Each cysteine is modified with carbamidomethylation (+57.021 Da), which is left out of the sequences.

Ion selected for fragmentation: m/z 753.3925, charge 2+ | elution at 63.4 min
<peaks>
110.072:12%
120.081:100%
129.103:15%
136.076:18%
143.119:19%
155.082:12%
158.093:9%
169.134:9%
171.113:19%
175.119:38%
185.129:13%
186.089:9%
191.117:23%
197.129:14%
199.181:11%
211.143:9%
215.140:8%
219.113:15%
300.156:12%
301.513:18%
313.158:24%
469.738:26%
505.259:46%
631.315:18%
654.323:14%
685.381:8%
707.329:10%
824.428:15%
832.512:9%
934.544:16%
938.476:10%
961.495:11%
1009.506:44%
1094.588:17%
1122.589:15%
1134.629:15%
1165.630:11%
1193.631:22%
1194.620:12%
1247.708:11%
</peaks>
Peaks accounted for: 120.081: imm F, 129.103: a(2), 143.119: internal-VA-CO, 158.093: internal-AN-CO, 171.113: internal-VA, 185.129: internal-AI, 186.089: internal-AN, 191.117: internal-AF-CO, 219.113: internal-AF, 313.158: y(2), 469.738: b(9) 2+, 505.259: b(10) 2+, 654.323: b(6), 824.428: b(8), 938.476: b(9), 1009.506: b(10), 1122.589: b(11), 1165.630: a(12), 1193.631: b(12)
ID: VGRPEDVANAIAFF
How sure: fairly confident, 90%
Modifications: none
Calculated mass: 1504.7674 Da
Explained intensity: 61%
Cleavages seen: 6 of 13
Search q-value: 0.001
Protein match: 3-oxoacyl-ACP reductase FabG (fabG, A0ABY6I1U7)
Residues: 219-232
Neutral mass: 1504.770 Da
Residues whose order the peaks leave open: V1-D6, V7-A8

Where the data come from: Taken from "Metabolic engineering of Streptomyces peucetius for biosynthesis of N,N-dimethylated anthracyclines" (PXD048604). The sample comes from Streptomyces peucetius subsp. caesius. Digested with trypsin. MS2 spectra: HCD, acquired on Q Exactive HF.